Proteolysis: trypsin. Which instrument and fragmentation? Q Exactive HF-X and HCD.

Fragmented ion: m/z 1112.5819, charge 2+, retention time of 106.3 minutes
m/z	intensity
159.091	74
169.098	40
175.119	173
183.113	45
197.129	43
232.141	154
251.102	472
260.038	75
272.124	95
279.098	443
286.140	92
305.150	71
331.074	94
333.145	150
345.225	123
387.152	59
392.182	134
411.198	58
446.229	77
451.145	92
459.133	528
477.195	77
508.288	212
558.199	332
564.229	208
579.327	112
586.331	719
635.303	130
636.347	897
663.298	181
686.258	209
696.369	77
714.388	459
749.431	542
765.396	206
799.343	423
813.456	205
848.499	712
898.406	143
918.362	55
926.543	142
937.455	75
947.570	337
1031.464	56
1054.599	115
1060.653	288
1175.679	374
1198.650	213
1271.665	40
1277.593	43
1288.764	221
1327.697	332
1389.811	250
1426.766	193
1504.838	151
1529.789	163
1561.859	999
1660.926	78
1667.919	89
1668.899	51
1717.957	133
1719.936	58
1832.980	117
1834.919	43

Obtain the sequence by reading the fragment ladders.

The precursor ion at m/z 1112.5819 carries charge 2+, so its neutral mass is 2223.149 Da.

y ladder (C-terminus first), start = water + proton (19.018):
y1 175.119: +156.101 = R
y2 232.141: +57.022 = G
y3 345.225: +113.084 = L/I
y4 508.288: +163.063 = Y
y5 579.327: +71.039 = A
y6 636.347: +57.020 = G
y7 749.431: +113.084 = L/I
y8 848.499: +99.068 = V
y9 947.570: +99.071 = V
y10 1060.653: +113.083 = L/I
y11 1175.679: +115.026 = D
y12 1288.764: +113.085 = L/I
y13 1389.811: +101.047 = T
y14 1504.838: +115.027 = D
y15 1561.859: +57.021 = G
y16 1660.926: +99.067 = V
y17 1717.957: +57.031 = G
y18 1832.980: +115.023 = D
Whole peptide (MH+) minus the last y ion: 391.18 = a stretch of undetermined residues

b ions read from the N-terminal end; the starting point is a proton (1.007):
b2 279.098: +278.091 = a gap that could be D + Y, or F + M, or M + M(+15.99)
b3 392.182: +113.084 = L/I
b5 564.229: +172.047 = a gap that could be D + G
b6 663.298: +99.069 = V
b ion 1277.593: +614.295 = a stretch of undetermined residues

These singly charged ions give only part of the sequence: <gap 278.091>LDGVGDTLDLVVLGAYLGR. I and L are not distinguished.

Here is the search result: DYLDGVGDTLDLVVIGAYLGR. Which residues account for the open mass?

278.091 = DY (calculated 278.090)
The peptide's calculated mass is 2223.142 Da.

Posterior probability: 0.99
Explained peaks:
y1: 175.119
y2: 232.141
y3: 345.225
y4: 508.288
y5: 579.327
y6: 636.347
y7: 749.431
y8: 848.499
y9: 947.570
y10: 1060.653
y11: 1175.679
y12: 1288.764
y13: 1389.811
y14: 1504.838
y15: 1561.859
y16: 1660.926
y17: 1717.957
y18: 1832.980
b2: 279.098
b3: 392.182
b5: 564.229
b6: 663.298
b12: 1277.593
b10-H2O: 1031.464
a2: 251.102
a6: 635.303
internal DGV: 272.124
internal LDG: 286.140